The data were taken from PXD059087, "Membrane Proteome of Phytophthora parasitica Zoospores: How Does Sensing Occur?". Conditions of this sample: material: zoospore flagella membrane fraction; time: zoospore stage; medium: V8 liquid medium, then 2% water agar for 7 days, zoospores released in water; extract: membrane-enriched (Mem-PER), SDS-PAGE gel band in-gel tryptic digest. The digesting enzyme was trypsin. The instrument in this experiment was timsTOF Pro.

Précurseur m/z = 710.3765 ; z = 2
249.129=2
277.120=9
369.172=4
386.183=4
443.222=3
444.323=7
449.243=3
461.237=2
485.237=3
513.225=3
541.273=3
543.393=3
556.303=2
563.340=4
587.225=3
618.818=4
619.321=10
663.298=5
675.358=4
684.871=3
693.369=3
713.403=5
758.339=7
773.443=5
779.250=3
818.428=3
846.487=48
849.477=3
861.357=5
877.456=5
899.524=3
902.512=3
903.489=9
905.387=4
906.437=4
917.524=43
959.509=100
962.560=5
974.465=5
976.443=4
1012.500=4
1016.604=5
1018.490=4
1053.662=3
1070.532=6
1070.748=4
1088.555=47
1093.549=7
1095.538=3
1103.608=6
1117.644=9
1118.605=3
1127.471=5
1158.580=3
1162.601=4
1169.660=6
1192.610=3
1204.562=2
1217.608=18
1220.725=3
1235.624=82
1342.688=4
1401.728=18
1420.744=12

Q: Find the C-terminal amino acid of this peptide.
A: Lysine, written K.

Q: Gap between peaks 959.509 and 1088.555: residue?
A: Taking the difference yields 129.046, in agreement with glutamate (E), residue mass 129.043.

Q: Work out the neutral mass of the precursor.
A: From (m/z − 1.00728) × 2 we get 1418.738 Da.

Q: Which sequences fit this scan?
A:
- AIFEGEDDVLIAK (prob. 0.99)

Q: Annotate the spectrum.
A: y4 (444.32); y5 (543.39); y7 (773.44); y9 (959.51); y10 (1088.56); y11 (1235.62); b4 (461.24); b9 (976.44); y10-H2O (1070.53); y11-H2O (1217.61); b4-H2O (443.22); FE internal (277.12)